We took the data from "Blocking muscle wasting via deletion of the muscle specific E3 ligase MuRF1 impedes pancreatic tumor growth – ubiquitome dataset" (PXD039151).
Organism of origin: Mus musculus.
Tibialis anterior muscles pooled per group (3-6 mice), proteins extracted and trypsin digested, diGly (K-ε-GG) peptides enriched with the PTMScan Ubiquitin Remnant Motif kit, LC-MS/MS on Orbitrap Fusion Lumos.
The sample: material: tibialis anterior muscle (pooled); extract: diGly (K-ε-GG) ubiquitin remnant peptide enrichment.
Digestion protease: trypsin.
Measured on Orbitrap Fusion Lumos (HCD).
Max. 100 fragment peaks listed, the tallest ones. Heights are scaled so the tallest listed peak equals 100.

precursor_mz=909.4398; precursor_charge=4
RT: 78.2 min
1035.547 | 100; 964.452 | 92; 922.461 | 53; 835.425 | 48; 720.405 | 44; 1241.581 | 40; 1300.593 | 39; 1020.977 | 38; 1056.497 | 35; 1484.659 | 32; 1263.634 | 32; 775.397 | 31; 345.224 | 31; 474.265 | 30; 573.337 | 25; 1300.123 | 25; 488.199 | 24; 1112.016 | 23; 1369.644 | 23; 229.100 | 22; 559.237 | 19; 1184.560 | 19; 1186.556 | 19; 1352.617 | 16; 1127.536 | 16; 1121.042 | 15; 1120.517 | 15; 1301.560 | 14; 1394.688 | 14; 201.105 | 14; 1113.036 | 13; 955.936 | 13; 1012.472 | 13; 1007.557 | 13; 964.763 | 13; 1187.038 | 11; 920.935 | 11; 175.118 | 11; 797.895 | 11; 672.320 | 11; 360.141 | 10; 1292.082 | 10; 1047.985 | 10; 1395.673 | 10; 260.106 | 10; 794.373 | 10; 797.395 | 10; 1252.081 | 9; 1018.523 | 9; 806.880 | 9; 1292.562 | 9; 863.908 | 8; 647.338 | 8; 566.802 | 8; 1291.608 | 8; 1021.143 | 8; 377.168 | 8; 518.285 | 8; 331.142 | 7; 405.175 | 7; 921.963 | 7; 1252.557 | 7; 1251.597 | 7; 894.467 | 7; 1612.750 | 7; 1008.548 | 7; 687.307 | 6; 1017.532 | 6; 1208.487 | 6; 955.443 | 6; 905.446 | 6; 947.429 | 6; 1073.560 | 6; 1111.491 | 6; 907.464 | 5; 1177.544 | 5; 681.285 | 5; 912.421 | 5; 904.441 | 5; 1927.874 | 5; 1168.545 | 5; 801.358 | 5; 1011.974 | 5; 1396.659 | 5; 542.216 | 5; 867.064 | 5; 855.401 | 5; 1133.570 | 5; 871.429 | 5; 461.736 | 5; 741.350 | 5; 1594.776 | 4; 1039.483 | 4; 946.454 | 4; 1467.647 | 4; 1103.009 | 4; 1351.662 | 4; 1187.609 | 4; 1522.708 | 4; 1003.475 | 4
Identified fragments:
175.12 y1
201.11 int(PM-CO)
229.10 int(PM)
260.11 int(MQ)
331.14 int(MQA)
345.22 y3
360.14 int(PMM)
405.18 int(FEQ)
461.74 b7(2+)
474.27 y4
488.20 int(PMMQ)
518.29 b8(2+)
559.24 int(PMMQA)
566.80 b9(2+)
573.34 y5
647.34 b5
672.32 int(PMMQAI)
720.41 y6
775.40 b6
797.40 b13(2+)
797.90 b13(2+) 13C
806.88 y14(2+)
835.43 y7
855.40 y15-NH3(2+)
863.91 y15(2+)
867.06 y23(3+)
894.47 a7
904.44 b7-H2O
905.45 b7-NH3
912.42 y16-NH3(2+)
920.94 y16(2+)
922.46 b7
946.45 y8-H2O
947.43 y8-NH3
955.44 y17-H2O(2+)
955.94 y17-NH3(2+)
964.45 y17(2+)
1007.56 a8
1011.97 y18-H2O(2+)
1012.47 y18-NH3(2+)
1017.53 b8-H2O
1018.52 b8-NH3
1020.98 y18(2+)
1021.14 b26(3+)
1035.55 b8
1039.48 y27(3+)
1047.99 y19-NH3(2+)
1056.50 y19(2+)
1112.02 y20-NH3(2+)
1120.52 y20(2+)
1127.54 y9
1177.54 y21-NH3(2+)
1184.56 y10
1241.58 y11
1251.60 y22(2+)
1263.63 b10
1291.61 y23-NH3(2+)
1300.12 y23(2+)
1352.62 y12-NH3
1369.64 y12
1394.69 b11
1467.65 y13-NH3
1484.66 y13
1522.71 b26-NH3(2+)
1594.78 y14-H2O
1612.75 y14
1927.87 y17
First choice: KIEFEQFLPMMQAISNNKDQGGYEDFVEGLR selected as M+1
ID confidence: 0.55
Not ruled out: KIEFEQFLPMMQ[Deamidated]AISNNKDQGGYEDFVEGLR [0.35]
Source protein: Myosin light chain 1/3, skeletal muscle isoform (Myl1, P05977)
Position in protein: 101-131
Taxon: Mus musculus
Measured neutral mass: 3633.730 Da (M+1 peak)